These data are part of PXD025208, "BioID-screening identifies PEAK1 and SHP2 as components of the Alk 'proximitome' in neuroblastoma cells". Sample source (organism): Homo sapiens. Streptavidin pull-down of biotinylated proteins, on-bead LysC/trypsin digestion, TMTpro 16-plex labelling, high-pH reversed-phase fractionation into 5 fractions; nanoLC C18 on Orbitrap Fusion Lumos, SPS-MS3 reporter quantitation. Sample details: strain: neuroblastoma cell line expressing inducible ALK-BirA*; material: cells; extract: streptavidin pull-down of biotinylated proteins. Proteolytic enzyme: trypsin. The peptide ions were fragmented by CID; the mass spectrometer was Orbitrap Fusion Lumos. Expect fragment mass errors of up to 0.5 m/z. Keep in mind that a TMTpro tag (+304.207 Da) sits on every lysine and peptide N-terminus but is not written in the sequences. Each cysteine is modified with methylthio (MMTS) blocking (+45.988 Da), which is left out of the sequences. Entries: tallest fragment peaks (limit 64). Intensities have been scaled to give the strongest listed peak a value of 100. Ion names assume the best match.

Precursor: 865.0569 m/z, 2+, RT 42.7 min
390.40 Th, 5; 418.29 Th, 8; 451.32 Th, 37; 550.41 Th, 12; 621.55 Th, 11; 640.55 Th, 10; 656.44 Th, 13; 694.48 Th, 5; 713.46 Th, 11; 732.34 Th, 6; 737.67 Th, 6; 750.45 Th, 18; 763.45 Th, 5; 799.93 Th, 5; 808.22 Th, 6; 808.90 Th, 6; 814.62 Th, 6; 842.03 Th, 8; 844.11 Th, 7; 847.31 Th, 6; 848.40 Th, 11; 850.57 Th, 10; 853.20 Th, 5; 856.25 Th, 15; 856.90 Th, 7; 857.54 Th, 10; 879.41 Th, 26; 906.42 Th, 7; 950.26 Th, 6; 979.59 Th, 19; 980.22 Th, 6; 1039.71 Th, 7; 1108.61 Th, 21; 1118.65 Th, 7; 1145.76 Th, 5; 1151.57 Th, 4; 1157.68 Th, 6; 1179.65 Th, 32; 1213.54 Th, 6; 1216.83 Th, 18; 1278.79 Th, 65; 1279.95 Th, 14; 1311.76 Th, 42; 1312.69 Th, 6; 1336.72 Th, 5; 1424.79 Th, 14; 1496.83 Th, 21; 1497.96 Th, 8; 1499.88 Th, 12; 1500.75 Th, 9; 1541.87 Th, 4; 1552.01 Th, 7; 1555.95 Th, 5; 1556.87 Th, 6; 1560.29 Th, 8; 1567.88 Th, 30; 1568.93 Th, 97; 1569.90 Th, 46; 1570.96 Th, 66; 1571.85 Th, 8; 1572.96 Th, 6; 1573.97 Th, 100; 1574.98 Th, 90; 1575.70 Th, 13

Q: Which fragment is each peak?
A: 390.40 -> a1, 418.29 -> b1, 451.32 -> y1, 550.41 -> y2, 621.55 -> y3, 656.44 -> y6²⁺, 732.34 -> y4-H2O, 750.45 -> y4, 850.57 -> b2, 856.25 -> precursor-H2O²⁺, 879.41 -> y5, 979.59 -> b3, 1108.61 -> b4, 1179.65 -> b5, 1278.79 -> b6, 1279.95 -> b6+i, 1311.76 -> y6, 1312.69 -> y6+i

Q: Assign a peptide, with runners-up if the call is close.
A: {"IKEEAVK": 0.99}

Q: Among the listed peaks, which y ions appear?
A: y1, y2, y3, y4, y5 and y6.